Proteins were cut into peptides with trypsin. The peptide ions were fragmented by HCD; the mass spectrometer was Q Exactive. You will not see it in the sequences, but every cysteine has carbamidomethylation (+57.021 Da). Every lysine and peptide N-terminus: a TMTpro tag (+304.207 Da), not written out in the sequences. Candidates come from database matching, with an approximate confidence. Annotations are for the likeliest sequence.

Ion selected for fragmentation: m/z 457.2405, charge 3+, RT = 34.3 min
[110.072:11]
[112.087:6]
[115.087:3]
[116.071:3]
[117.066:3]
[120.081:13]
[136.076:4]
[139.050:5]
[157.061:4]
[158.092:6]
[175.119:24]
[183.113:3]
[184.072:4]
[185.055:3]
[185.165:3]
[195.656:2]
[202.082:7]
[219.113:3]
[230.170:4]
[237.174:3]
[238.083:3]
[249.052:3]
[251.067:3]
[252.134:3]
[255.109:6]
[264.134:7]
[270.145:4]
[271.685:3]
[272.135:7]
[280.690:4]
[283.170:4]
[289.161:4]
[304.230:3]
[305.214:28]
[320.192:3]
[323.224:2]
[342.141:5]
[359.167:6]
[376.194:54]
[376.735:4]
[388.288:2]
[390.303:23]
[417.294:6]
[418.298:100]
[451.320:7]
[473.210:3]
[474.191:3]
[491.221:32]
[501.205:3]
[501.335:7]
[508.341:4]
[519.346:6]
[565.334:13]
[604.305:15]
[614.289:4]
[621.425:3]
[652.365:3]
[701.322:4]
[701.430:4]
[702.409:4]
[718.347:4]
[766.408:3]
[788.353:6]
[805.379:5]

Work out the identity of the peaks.
y1+ at 175.119, y2+ at 289.161, y3+ at 376.194, y4+ at 491.221, y5+ at 604.305, y6+ at 718.347, y7+ at 805.379, b1+ at 418.298, b2+ at 565.334, b3+ at 652.365, b4+ at 766.408, y1-NH3+ at 158.092, y2-NH3+ at 272.135, y3-NH3+ at 359.167, y4-H2O+ at 473.210, y4-NH3+ at 474.191, y6-NH3+ at 701.322, y7-NH3+ at 788.353, b2-CH4SO+ at 501.335, b4-CH4SO+ at 702.409, a1+ at 390.303, internal SN-H2O at 184.072, internal SN at 202.082, imm. R-NH3 at 112.087, whole tag at 305.214

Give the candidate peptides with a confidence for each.
LM[+15.9949]SNLDSNR
ID confidence: confident

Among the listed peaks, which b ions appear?
b1, b2, b3 and b4.